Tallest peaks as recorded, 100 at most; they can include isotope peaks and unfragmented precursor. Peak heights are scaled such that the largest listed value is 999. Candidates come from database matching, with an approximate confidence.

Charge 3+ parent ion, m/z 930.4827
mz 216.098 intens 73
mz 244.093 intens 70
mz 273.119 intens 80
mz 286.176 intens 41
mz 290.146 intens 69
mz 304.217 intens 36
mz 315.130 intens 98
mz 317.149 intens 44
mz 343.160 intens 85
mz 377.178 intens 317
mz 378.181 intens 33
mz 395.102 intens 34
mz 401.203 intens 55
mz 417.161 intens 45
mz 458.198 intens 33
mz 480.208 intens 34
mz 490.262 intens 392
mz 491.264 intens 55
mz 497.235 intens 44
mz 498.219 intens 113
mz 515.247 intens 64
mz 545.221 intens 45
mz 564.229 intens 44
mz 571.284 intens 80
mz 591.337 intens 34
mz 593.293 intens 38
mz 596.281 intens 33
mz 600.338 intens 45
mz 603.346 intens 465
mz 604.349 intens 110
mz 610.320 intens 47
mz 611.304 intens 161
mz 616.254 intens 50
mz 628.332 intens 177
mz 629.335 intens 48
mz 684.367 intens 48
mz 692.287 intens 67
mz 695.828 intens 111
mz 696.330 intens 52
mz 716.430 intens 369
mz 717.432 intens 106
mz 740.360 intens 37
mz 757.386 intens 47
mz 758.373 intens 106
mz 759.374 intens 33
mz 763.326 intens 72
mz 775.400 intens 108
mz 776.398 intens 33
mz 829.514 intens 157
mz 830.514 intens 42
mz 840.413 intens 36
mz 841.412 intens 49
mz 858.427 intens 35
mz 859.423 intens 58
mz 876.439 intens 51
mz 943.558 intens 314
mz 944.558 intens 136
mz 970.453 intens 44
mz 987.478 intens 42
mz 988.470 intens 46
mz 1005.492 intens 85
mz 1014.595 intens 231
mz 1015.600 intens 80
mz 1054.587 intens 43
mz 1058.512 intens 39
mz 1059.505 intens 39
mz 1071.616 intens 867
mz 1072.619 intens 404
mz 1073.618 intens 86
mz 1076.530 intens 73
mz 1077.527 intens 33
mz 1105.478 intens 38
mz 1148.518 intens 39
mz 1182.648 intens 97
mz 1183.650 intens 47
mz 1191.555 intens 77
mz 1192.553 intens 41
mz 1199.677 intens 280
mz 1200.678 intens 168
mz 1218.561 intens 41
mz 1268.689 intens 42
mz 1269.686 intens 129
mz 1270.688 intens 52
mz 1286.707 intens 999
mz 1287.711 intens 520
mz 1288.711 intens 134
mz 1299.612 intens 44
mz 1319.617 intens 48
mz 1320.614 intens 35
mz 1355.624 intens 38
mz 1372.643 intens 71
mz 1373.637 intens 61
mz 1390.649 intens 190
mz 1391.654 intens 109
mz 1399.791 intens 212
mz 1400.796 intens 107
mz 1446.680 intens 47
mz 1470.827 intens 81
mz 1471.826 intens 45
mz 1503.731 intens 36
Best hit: TALDNLFTEADQAISQGANLIILSDR 0.99
Formula: C120H197N33O43; Calculated mass: 2788.4243 Da; Mass error: +0.7 ppm; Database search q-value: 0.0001; Protein match: Ferredoxin-dependent glutamate synthase 1 (gltB, P55037); Location: 627-652; Measured neutral mass: 2788.426 Da; Residues the ladder does not order: T1-L3, D25-R26
Peaks accounted for:
ion	m/z
int SQ	216.098
int DQ	244.093
y2-17	273.119
b3	286.176
y2	290.146
int ADQ	315.130
int LDN	343.160
y3	377.178
y3 M+1	378.181
b4	401.203
int TEAD	417.161
y4	490.262
y4 M+1	491.264
b5-18	497.235
b5-17	498.219
b5	515.247
y11-18^2	591.337
y11^2	600.338
y5	603.346
y5 M+1	604.349
b6-18	610.320
b6-17	611.304
b6	628.332
b6 M+1	629.335
y6	716.430
y6 M+1	717.432
b7-18	757.386
b7-17	758.373
b7-17 M+1	759.374
b7	775.400
b7 M+1	776.398
y7	829.514
y7 M+1	830.514
b8-17	859.423
b8	876.439
y8	943.558
y8 M+1	944.558
b9-18	987.478
b9-17	988.470
b9	1005.492
y9	1014.595
y9 M+1	1015.600
y10-17	1054.587
b10-18	1058.512
y10	1071.616
y10 M+1	1072.619
y10 M+2	1073.618
b10	1076.530
b10 M+1	1077.527
y11-17	1182.648
y11-17 M+1	1183.650
b11	1191.555
b11 M+1	1192.553
y11	1199.677
y11 M+1	1200.678
y12-18	1268.689
y12-17	1269.686
y12-17 M+1	1270.688
y12	1286.707
y12 M+1	1287.711
y12 M+2	1288.711
b12	1319.617
b12 M+1	1320.614
b13-18	1372.643
b13-18 M+1	1373.637
b13	1390.649
b13 M+1	1391.654
y13	1399.791
y13 M+1	1400.796
y14	1470.827
y14 M+1	1471.826
b14	1503.731

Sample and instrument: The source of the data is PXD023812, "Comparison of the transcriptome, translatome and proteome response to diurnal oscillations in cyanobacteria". This one is from Synechocystis sp. PCC 6803 substr. GT-I. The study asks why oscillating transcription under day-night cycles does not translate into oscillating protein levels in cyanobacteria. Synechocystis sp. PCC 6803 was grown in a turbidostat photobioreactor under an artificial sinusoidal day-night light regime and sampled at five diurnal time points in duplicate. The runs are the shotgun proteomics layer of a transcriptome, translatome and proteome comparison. The sample: strain: PCC 6803 substrain GT-I; material: cells; medium: BG-11; setting: turbidostat photobioreactor, artificial day-night light regime, 7% CO2. Digested with trypsin. Instrument and fragmentation method: Q Exactive HF, HCD.